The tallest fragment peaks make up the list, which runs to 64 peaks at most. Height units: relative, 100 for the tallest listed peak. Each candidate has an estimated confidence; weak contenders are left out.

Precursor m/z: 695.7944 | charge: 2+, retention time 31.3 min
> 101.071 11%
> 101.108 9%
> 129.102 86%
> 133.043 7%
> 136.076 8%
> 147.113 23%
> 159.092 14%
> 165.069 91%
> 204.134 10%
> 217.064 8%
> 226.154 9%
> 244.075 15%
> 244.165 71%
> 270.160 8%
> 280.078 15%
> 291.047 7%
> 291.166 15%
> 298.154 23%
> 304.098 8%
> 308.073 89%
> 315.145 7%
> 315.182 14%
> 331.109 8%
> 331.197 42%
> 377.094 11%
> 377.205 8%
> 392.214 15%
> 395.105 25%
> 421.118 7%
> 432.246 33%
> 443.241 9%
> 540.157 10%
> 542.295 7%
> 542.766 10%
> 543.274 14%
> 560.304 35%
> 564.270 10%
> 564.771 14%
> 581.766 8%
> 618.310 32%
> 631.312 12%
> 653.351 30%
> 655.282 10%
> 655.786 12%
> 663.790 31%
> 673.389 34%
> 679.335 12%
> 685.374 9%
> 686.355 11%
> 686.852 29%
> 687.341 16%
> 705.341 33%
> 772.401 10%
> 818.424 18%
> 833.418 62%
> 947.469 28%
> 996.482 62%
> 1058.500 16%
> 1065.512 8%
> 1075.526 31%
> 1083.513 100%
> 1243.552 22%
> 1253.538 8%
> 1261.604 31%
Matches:
1. M[Oxidation]C[Carbamidomethyl]SYC[Carbamidomethyl]LQTSPK [99%]
Mods: oxidation on M1, carbamidomethylation on C2 and carbamidomethylation on C5
Elemental formula: C56H91N15O20S3
Monoisotopic mass: 1389.5727 Da
Precursor mass error: +1.1 ppm
Share of listed intensity explained: 57%
Cleavages seen: 10 of 10
Taxon: Homo sapiens
Order not fixed by the main ion series: none
Marked peaks: Q immonium 101.07; K immonium 101.11; y1-H2O 129.10; C(cam) immonium 133.04; Y immonium 136.08; y1 147.11; y2-H2O 226.15; b2-CH4SO 244.08; y2 244.17; a2 280.08; b2 308.07; b3-CH4SO 331.11; y3 331.20; b3-H2O 377.09; b3 395.11; y4 432.25; b4-H2O 540.16; y5-H2O 542.30; y5-NH3 543.27; y5 560.30; parent-CH4SO 2+ 663.79; y6 673.39; y7 833.42; y8 996.48; y9-H2O 1065.51; y9 1083.51; y10 1243.55

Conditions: Organism of origin: Homo sapiens. Sample conditions: strain: U2OS; treatment: hydroxyurea; time: 24 h; extract: His10-SUMO-2 conjugate purification (denaturing). Peptides were generated by digestion with trypsin. Precursor fragmentation: HCD.